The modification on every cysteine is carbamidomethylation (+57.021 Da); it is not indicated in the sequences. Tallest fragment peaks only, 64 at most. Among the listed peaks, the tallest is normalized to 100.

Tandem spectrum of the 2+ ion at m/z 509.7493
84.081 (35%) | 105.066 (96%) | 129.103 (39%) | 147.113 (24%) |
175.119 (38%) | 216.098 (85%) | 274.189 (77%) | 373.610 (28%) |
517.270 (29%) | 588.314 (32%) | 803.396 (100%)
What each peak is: y1 +R at 175.119 | y2 +V at 274.189 | y4 +QD at 517.270 | y5 +A at 588.314 | y7 +SQ at 803.396 | b2 +SQ at 216.098
Candidates: {"SQSQAQDVR": "high"}
Molecular formula: C39H67N15O17 | Bonds covered: 5 of 8 | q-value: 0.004 | Protein match: Isocitrate dehydrogenase [NAD] subunit, mitochondrial (Idh3b, Q91VA7) | Precursor neutral mass: 1017.484 Da | Residues the ladder does not order: S1-Q2, S3-Q4, Q6-D7

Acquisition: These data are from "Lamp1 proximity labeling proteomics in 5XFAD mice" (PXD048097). Sample organism: Mus musculus. Proteins were subjected to digestion with trypsin. Spectra were recorded on Q Exactive using HCD fragmentation.